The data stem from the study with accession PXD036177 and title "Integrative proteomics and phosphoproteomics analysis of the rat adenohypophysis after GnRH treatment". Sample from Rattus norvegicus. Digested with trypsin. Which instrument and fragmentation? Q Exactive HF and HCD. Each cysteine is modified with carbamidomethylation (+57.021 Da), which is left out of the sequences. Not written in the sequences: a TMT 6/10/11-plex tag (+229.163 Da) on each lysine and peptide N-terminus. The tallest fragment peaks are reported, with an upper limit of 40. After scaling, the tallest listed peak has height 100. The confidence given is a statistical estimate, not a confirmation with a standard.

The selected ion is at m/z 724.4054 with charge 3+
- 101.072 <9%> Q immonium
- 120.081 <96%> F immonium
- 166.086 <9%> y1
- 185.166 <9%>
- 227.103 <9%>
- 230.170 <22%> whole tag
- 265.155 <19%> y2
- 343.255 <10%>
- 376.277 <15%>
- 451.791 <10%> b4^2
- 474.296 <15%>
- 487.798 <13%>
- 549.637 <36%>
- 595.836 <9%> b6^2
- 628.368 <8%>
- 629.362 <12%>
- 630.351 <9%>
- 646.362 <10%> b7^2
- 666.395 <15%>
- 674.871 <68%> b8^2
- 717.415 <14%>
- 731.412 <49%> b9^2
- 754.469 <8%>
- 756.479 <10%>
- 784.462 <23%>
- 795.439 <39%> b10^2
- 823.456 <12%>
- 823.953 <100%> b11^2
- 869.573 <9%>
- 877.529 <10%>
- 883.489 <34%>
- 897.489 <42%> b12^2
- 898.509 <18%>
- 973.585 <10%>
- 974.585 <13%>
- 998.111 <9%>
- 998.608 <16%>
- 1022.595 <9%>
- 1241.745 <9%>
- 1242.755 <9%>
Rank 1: KLSDQCTGLQGFLVF (confident, 99%)
Error: +3.8 ppm | Matched intensity: 57% | Cleavages seen: 10 of 14 | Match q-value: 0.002 | Protein: Tubulin alpha-4A chain (Tuba4a, Q5XIF6) | Species: Rattus norvegicus | Precursor neutral mass: 2170.194 Da | Peptide ends: one end was not made by the enzyme